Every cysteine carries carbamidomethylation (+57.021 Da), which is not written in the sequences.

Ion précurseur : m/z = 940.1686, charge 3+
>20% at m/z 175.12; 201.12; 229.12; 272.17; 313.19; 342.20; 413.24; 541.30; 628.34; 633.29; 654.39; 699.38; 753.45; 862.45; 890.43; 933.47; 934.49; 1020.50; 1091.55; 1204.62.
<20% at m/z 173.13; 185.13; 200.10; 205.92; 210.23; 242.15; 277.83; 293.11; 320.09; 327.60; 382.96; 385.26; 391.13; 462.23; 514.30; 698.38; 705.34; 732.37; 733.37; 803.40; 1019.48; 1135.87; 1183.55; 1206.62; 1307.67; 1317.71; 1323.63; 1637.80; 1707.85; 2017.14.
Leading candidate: DIIAQIVSASIAGDM[Oxidation]ILASAYANELPR
How sure: 0.90
Precursor mass error: +9.1 ppm
Explained intensity: 74%
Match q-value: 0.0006
Residues whose order the peaks leave open: D1-I2, S8-I11, A12-M15
Fragment assignments:
- 1020.50: y9
- 1091.55: y10
- 272.17: y2
- 862.45: y7
- 1204.62: y11
- 342.20: b3
- 699.38: y6
- 413.24: b4
- 933.47: y8
- 654.39: b6
- 229.12: b2
- 541.30: b5
- 201.12: a2
- 313.19: int(IAQ)
- 175.12: y1
- 628.34: y5
- 753.45: b7
- 934.49: prec-NH3 3+
- 200.10: int(AQ)
- 385.26: y3
- 1317.71: y12
- 1707.85: y16
- 185.13: int(IA)
- 320.09: int(GDM[Oxidation])
- 514.30: y4
- 242.15: int(QI)

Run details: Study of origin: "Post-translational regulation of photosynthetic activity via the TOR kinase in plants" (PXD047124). Sample species: Nicotiana benthamiana. Sample conditions: material: leaf; treatment: biotin labelling; time: 30 min; extract: streptavidin enrichment of biotinylated proteins. Protease: trypsin. Acquisition details: instrument Q Exactive, fragmentation HCD.